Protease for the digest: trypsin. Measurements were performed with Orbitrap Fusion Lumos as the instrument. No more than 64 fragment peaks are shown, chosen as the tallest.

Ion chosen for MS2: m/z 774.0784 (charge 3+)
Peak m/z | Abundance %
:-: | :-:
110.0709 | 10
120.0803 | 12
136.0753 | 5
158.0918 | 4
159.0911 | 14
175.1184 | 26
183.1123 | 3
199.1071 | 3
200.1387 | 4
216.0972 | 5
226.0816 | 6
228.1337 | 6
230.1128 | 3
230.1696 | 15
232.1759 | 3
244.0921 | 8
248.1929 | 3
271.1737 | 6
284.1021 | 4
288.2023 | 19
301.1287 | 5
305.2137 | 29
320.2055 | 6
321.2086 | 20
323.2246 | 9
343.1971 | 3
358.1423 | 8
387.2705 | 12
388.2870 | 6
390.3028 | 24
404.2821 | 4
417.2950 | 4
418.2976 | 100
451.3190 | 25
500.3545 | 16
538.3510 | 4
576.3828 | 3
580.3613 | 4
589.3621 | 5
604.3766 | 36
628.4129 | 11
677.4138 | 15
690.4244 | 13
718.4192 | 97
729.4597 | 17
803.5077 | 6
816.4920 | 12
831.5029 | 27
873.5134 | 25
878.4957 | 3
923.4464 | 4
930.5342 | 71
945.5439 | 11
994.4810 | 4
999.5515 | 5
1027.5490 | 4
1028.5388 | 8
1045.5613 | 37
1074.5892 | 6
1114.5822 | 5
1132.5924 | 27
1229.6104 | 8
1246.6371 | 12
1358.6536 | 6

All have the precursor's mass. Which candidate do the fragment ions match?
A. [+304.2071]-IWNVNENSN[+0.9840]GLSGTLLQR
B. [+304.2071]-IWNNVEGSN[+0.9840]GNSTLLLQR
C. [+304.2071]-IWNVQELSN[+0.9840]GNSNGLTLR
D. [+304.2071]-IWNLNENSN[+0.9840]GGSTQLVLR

Candidate D, [+304.2071]-IWNLNENSN[+0.9840]GGSTQLVLR. b and y ions that find a matching peak: 4 for A, 4 for B, 8 for C and 18 for D.

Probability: 0.99
Assignments: b1 = 418.2976 | b3 = 718.4192 | y9 = 930.5342 | y10 = 1045.5613 | b2 = 604.3766 | whole tag = 305.2137 | y11 = 1132.5924 | b4 = 831.5029 | y1 = 175.1184 | y8 = 873.5134 | a1 = 390.3028 | y2 = 288.2023 | y6 = 729.4597 | y4 = 500.3545 | W immonium = 159.0911 | a3 = 690.4244 | y12 = 1246.6371 | y7 = 816.4920 | y3 = 387.2705 | b5 = 945.5439 | y5 = 628.4129 | y10-NH3 = 1028.5388 | y12-NH3 = 1229.6104 | int(NE) = 244.0921 | a4 = 803.5077 | int(NE-H2O) = 226.0816 | y2-NH3 = 271.1737 | int(NL) = 228.1337 | y13-NH3 = 1358.6536 | b6 = 1074.5892 | int(WN) = 301.1287 | y11-H2O = 1114.5822 | int(NE-CO) = 216.0972 | int(NL-CO) = 200.1387 | y10-H2O = 1027.5490 | y1-NH3 = 158.0918 | int(TQL) = 343.1971 | a2 = 576.3828 | int(TQ) = 230.1128